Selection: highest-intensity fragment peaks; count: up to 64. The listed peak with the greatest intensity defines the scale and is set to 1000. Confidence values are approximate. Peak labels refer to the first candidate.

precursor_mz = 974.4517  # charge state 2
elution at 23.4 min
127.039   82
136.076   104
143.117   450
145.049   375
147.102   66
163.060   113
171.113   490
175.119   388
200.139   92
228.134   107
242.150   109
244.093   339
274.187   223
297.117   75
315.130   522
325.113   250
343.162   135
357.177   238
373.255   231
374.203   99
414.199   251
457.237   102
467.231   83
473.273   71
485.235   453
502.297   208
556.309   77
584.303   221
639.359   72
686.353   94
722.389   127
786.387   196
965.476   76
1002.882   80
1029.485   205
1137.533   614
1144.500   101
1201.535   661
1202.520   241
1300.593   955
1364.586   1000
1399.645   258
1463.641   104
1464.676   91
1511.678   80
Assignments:
175.119 → y(1)
274.187 → y(2)
373.255 → y(3)
502.297 → y(4)
639.359 → y(5)
786.387 → y(6)
1029.485 → y(8)
1144.500 → y(9)
1201.535 → y(10)
1364.586 → y(11)
1463.641 → y(12)
171.113 → b(2)
242.150 → b(3)
357.177 → b(4)
485.235 → b(5)
584.303 → b(6)
722.389 → y(6)-CH4SO
965.476 → y(8)-CH4SO
1137.533 → y(10)-CH4SO
1300.593 → y(11)-CH4SO
467.231 → b(5)-H2O
143.117 → a(2)
457.237 → a(5)
556.309 → a(6)
200.139 → internal QV-CO
228.134 → internal QV
244.093 → internal DQ
315.130 → internal ADQ
343.162 → internal DQV
414.199 → internal VADQ
136.076 → immonium Y
Shortlist:
- AVADQVYGDQDM[Oxidation]HEVVR (99%)
Chemical formula: C81H126N24O30S
Theoretical neutral mass: 1946.8792 Da
Error: +4.9 ppm
Share of listed intensity explained: 82%
Backbone bonds with an ion: 14 of 16
From protein: OTU domain-containing protein 5 (OTUD5, Q96G74)
Residues: 228-244
Observed mass: 1946.889 Da
Order taken from the database: A1-V2, Q10-D11

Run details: The analysed material came from Homo sapiens. Sample details: strain: Hep3B; material: nuclear extract; genotype: stable Flag-OTUD5 overexpression; treatment: bait: Flag-OTUD5; medium: DMEM with 10% FBS; extract: anti-Flag M2 immunoprecipitation. Proteins were proteolysed with trypsin. These are HCD spectra acquired on Q Exactive HF.